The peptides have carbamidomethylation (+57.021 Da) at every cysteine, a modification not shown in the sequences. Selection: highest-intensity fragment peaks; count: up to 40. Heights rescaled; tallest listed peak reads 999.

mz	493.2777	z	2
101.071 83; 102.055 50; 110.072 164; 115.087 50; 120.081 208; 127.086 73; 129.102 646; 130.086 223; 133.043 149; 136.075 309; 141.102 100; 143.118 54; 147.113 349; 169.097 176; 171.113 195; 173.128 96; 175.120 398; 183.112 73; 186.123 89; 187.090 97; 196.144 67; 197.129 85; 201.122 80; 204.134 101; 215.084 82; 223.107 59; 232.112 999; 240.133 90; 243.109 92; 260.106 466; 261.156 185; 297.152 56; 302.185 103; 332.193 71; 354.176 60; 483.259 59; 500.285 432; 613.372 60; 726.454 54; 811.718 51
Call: CVILPAANK
ID confidence: 99%
PTMs: only the fixed ones; Chemical formula: C43H76N12O12S; Monoisotopic mass: 984.5426 Da; Mass error: -1.8 ppm; Matched intensity: 60%; Protein match: Lon protease homolog, mitochondrial (PHATRDRAFT_18202, B7FSL4); Location: 838-846; Protein's organism: Phaeodactylum tricornutum; Measured neutral mass: 984.541 Da
Ions assigned:
* 147.113 = y1
* 261.156 = y2
* 332.193 = y3
* 500.285 = y5
* 613.372 = y6
* 726.454 = y7
* 260.106 = b2
* 129.102 = y1-H2O
* 130.086 = y1-NH3
* 483.259 = y5-NH3
* 133.043 = a1
* 232.112 = a2
* 141.102 = int. PA-CO
* 169.097 = int. PA
* 240.133 = int. PAA
* 354.176 = int. PAAN

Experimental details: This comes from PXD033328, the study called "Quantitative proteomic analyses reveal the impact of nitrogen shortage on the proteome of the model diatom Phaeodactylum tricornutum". Origin (species): Phaeodactylum tricornutum. The sample: strain: Pt1 CCMP2561; material: cells; time: 7 days. The digest was prepared with trypsin. Spectra were acquired by HCD fragmentation; the instrument was Q Exactive HF.